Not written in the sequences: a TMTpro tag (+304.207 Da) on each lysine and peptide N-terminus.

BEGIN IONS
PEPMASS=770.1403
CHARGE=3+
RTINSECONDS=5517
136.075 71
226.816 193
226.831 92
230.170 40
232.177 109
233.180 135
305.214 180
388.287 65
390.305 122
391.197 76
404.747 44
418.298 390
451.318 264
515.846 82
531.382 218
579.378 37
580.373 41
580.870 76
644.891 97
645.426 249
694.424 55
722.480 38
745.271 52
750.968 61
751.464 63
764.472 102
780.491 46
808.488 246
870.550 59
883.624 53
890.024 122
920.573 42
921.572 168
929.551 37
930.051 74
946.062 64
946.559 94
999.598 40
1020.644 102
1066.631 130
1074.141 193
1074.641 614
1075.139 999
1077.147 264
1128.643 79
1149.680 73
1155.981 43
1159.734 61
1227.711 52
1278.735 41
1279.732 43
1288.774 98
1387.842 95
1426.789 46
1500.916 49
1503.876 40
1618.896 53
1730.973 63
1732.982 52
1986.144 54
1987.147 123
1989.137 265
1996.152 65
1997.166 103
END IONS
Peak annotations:
ion	m/z
b1	418.30
y1	451.32
b3	645.43
b4	808.49
b2	531.38
intact tag	305.21
b5	921.57
a1	390.31
p-NH3+++	764.47
b6	1020.64
y5	1288.77
y5++	644.89
y6	1387.84
y10++ M+1	946.56
y3++	515.85
INY internal	391.20
b10++ M+1	930.05
b7	1149.68
Imm-Y	136.08
y10++	946.06
y7++ M+1	751.46
y4	1159.73
y7++	750.97
y6++	694.42
y2	883.62
y7	1500.92
a4	780.49
b8 M+1	1279.73
b8	1278.74
y4++	580.37
b10++	929.55
Match: LINYLVEEFKK
Est. probability: 99%
PTMs: only the fixed ones; Formula: C91[13C]21H181N17[15N]6O27; Calculated mass: 2307.4024 Da; Mass error: -1.4 ppm; Share of listed intensity explained: 44%; Backbone bonds with an ion: 10 of 10; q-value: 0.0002; Residues whose order the peaks leave open: none

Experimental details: Digestion enzyme: trypsin. MS/MS acquired on Orbitrap Fusion Lumos.